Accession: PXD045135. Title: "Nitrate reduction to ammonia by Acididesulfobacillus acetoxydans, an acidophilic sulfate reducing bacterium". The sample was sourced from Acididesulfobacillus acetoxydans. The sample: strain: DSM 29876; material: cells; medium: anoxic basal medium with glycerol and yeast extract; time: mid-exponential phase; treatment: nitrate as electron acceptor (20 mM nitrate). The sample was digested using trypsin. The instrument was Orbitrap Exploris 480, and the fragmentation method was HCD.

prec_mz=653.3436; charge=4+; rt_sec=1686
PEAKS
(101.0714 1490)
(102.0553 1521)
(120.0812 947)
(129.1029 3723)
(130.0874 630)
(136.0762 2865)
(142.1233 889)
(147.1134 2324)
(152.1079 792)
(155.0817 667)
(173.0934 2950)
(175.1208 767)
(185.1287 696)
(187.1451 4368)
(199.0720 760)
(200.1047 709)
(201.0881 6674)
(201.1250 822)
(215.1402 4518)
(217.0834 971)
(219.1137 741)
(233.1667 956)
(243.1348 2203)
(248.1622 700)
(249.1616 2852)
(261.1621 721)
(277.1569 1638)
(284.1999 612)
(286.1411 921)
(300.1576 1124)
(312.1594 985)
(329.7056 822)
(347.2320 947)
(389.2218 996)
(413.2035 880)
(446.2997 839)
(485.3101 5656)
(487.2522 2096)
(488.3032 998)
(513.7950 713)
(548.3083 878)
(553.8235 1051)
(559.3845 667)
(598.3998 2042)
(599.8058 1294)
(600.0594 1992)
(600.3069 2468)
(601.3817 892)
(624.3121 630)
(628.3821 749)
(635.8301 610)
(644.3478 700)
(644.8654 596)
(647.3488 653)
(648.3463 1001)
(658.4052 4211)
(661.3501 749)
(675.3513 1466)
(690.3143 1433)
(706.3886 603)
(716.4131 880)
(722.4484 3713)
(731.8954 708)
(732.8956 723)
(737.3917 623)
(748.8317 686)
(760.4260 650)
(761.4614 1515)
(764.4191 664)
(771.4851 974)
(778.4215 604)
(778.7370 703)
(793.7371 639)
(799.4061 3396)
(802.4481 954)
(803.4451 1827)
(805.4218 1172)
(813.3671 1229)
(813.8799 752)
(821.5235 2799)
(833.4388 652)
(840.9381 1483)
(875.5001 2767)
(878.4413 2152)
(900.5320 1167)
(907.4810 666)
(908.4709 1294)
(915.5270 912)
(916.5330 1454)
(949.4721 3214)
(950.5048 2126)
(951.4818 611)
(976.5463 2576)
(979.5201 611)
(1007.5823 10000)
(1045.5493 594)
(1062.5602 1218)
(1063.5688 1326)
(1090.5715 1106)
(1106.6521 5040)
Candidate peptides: {"LTPEM[+15.9949]EQFKYEVAQEIGIANRK": "90%"}
Formula: C115H184N30O37S | Precursor mass error: +11.2 ppm | Matched intensity: 26% | Cleavages seen: 6 of 21 | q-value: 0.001 | Species: Acididesulfobacillus acetoxydans | Measured neutral mass: 2609.345 Da | Order not shown by the fragments: L1-T2, P3-Q14, I18-R21
Matched peaks: 101.0714: immonium Q, 102.0553: immonium E, 120.0812: immonium F, 129.1029: y1-H2O, 130.0874: y1-NH3, 136.0762: immonium Y, 147.1134: y1, 187.1451: a2, 215.1402: b2, 284.1999: a3, 329.7056: y6(2+), 599.8058: y20(4+), 600.0594: y20(4+) M+1, 600.3069: y20(4+) M+2, 601.3817: y5, 658.4052: y6, 737.3917: y13-NH3(2+), 771.4851: y7, 799.4061: y20(3+), 900.5320: y8
Apparently also in the isolation window: AEVGEVYLVVTK (2+), giving 201.0881: b2, 248.1622: y2, 300.1576: b3, 347.2320: y3, 446.2997: y4, 559.3845: y5, 722.4484: y6, 821.5235: y7, 1007.5823: y9, 1106.6521: y10